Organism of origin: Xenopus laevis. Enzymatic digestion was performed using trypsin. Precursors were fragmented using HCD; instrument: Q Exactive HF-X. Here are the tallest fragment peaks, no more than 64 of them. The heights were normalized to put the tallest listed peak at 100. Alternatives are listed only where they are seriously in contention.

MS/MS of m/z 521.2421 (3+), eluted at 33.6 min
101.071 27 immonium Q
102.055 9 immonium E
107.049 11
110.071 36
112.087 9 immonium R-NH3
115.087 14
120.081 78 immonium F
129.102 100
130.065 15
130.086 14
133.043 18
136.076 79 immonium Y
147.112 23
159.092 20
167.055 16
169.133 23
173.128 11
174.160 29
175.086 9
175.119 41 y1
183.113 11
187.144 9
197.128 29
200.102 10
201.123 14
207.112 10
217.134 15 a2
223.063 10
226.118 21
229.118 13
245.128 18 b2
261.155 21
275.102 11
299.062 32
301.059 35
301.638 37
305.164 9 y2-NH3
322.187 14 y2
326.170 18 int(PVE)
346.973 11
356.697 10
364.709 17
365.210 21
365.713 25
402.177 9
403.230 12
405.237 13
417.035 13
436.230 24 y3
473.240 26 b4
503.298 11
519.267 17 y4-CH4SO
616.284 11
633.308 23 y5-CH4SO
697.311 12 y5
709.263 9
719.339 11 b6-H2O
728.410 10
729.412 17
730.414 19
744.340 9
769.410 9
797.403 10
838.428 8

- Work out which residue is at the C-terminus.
  Arginine [R].

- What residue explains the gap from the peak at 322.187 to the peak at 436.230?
  It works out to 114.043, which fits asparagine (N) (residue mass 114.043).

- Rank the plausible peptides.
  FPVEYTQNM(ox)NFR
Estimated probability: 99%

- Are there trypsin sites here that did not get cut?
  No.

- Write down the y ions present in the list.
  y1, y2, y3 and y5.